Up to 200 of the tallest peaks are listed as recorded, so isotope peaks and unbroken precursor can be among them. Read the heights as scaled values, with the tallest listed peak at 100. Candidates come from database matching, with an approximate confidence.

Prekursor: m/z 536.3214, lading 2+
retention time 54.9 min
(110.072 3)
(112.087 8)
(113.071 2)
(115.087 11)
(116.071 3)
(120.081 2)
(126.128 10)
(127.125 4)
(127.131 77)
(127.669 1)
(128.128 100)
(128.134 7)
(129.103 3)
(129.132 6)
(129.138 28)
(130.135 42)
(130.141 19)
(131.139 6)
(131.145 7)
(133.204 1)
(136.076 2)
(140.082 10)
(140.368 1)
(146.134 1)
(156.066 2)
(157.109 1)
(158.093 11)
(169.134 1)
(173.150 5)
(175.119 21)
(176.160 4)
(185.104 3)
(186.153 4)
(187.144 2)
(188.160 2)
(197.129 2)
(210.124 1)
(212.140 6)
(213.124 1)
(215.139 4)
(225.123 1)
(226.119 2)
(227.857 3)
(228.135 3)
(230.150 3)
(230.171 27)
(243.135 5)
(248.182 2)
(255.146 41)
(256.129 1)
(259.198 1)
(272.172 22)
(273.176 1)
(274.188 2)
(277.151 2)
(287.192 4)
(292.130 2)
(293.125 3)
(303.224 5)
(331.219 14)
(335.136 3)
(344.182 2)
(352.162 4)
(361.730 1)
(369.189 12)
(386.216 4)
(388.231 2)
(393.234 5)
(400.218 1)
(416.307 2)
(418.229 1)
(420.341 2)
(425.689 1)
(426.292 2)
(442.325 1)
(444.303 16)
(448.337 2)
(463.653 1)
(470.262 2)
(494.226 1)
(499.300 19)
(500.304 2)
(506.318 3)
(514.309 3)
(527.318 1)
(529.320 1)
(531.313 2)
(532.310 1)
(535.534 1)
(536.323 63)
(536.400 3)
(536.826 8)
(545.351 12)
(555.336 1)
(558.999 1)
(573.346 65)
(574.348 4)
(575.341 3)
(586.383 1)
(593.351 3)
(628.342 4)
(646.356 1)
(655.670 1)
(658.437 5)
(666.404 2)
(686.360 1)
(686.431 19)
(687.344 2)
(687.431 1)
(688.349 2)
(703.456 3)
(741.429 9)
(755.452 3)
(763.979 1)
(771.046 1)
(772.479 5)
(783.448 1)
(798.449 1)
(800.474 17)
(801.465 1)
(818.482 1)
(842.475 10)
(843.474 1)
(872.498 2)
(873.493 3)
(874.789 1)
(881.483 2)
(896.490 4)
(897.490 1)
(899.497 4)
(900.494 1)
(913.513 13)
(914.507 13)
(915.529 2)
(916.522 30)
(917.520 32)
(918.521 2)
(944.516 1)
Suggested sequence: [+229.1629]-TLEINPR - 0.99
Modifications: a TMT 6/10/11-plex tag on the N-terminus | Formula: C44[13C]4H83N12[15N]O14 | Precursor error: -0.4 ppm | Intensity explained: 72% | Cleavages seen: 6 of 6 | From protein: Heat shock protein 83 (Gp93, Q9VAY2) | Location: 681-687 | Taxon: Drosophila melanogaster | Residues the ladder does not order: none
Fragment annotation: 128.128 = tag reporter; 127.131 = tag reporter; 573.346 = b3; 536.323 = precursor^2; 130.135 = tag reporter; 255.146 = y2-17; 129.138 = tag reporter; 230.171 = tag ion; 272.172 = y2; 175.119 = y1; 499.300 = y4; 130.141 = tag reporter; 686.431 = b4; 800.474 = b5; 444.303 = b2; 331.219 = b1; 369.189 = y3-17; 545.351 = a3; 158.093 = y1-17; 126.128 = tag reporter; 741.429 = y6; 112.087 = imm(R-17); 536.826 = precursor^2+i; 128.134 = tag reporter; 131.145 = tag reporter; 131.139 = tag reporter; 129.132 = tag reporter; 658.437 = a4; 303.224 = a1; 243.135 = LE internal; 772.479 = a5; 386.216 = y3; 628.342 = y5; 127.125 = tag reporter; 574.348 = b3+i; 215.139 = LE-28 internal; 228.135 = IN internal; 416.307 = a2; 426.292 = b2-18; 500.304 = y4+i; 470.262 = LEIN internal; 273.176 = y2+i; 555.336 = b3-18; 157.109 = y1-18; 687.431 = b4+i; 783.448 = b5-17; 527.318 = precursor-18^2; 225.123 = LE-18 internal

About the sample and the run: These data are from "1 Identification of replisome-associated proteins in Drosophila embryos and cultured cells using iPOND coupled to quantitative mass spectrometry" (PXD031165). The sample was obtained from Drosophila melanogaster. Recorded for this sample: extract: iPOND streptavidin pull-down of EdU-labelled nascent chromatin; multiplexed conditions: EdU pulse and thymidine chase replicates. Digest: trypsin. Which fragmentation method? HCD.